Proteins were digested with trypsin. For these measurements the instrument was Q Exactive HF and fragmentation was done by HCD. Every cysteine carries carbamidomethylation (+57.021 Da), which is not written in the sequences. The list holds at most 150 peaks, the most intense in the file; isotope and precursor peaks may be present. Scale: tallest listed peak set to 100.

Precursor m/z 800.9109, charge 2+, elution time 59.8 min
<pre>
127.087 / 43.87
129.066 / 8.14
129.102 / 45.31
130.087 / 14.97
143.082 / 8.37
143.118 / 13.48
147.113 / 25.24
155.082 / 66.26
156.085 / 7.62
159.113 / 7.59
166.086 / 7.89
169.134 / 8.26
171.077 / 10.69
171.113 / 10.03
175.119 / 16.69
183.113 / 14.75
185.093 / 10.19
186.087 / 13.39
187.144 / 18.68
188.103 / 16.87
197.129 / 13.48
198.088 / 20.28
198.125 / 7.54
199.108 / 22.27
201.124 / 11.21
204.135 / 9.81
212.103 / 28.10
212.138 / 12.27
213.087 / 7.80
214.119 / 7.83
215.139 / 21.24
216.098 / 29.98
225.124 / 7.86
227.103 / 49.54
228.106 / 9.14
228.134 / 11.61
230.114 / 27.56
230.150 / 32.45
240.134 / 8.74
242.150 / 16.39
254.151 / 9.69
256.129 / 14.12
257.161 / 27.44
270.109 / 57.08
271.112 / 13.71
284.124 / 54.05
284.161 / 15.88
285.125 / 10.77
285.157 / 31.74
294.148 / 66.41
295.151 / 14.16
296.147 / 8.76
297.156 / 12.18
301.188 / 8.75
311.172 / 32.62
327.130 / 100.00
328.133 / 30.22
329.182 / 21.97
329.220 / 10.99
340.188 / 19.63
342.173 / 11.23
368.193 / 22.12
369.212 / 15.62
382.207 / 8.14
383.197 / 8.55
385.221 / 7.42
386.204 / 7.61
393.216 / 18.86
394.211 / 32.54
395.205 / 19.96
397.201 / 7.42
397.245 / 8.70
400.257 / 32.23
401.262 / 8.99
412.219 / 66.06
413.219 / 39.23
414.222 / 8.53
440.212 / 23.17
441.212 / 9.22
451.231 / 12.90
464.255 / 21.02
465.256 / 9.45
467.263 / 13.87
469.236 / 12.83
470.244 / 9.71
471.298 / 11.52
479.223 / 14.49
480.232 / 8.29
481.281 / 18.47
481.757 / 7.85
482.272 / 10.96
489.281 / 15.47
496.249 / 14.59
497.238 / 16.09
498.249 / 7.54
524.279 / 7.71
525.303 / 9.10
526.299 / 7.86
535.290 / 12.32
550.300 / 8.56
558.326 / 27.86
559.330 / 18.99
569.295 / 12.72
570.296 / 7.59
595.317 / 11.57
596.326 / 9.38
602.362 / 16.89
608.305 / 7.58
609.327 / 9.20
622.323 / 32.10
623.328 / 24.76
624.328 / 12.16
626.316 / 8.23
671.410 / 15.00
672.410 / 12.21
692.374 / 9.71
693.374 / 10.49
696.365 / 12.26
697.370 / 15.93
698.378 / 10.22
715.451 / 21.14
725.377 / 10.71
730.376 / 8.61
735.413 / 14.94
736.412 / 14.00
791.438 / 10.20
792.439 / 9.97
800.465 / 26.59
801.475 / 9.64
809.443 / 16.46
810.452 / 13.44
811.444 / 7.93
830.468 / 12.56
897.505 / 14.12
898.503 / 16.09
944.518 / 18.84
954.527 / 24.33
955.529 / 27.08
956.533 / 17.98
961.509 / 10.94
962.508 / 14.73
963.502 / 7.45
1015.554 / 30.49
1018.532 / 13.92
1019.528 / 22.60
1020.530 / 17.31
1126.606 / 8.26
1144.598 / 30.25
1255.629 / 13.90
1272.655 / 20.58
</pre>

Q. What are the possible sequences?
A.
  NTLQEANDILSNLR, almost certain

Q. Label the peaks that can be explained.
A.
175.119	y1
188.103	a2
198.088	b2-H2O
216.098	b2
301.188	a3
311.172	b3-H2O
329.182	b3
385.221	y3-NH3
440.212	b4-NH3
441.212	b4-NH3 isotope
489.281	y4
602.362	y5
693.374	y12 2+
715.451	y6
830.468	y7
944.518	y8
1015.554	y9
1144.598	y10
1255.629	y11-NH3
1272.655	y11

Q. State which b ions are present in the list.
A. b2 and b3.